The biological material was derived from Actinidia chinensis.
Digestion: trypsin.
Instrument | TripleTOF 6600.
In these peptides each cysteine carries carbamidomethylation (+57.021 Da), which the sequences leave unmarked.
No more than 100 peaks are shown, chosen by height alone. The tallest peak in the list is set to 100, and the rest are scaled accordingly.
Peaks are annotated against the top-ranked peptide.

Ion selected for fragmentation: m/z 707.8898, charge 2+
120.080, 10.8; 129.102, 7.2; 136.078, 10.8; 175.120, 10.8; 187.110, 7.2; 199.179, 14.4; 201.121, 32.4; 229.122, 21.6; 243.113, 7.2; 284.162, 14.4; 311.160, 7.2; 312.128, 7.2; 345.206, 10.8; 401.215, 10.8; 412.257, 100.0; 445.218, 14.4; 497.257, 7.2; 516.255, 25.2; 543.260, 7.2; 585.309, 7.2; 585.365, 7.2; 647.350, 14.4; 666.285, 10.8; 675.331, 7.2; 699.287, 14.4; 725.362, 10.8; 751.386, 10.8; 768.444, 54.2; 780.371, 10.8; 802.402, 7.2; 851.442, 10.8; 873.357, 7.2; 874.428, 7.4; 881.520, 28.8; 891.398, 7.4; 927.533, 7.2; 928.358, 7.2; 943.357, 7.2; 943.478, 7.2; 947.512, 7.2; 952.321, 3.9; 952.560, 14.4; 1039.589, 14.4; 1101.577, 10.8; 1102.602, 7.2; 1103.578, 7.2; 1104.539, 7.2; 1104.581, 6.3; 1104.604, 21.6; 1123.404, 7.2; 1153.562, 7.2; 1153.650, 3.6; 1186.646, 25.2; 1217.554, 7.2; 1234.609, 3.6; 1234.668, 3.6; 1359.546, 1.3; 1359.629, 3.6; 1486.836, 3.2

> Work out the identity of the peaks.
{"412.257": "y4", "768.444": "y7 +GWI", "881.520": "y8 +I", "952.560": "y9 +A", "1039.589": "y10 +S", "1186.646": "y11 +F", "229.122": "b2 +DI", "647.350": "b6", "129.102": "y1-H2O", "516.255": "b5-H2O", "201.121": "a2", "120.080": "imm F"}

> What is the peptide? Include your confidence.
{"DIFSAIGWIPPAK": "99%"}

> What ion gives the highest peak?
m/z: 412.257 | Ion: y4 | Description: the last 4 residues (PPAK), charge 1+

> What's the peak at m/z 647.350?
The peak at m/z 647.350 is the ion b6, which here means the first 6 residues (DIFSAI), charge 1+.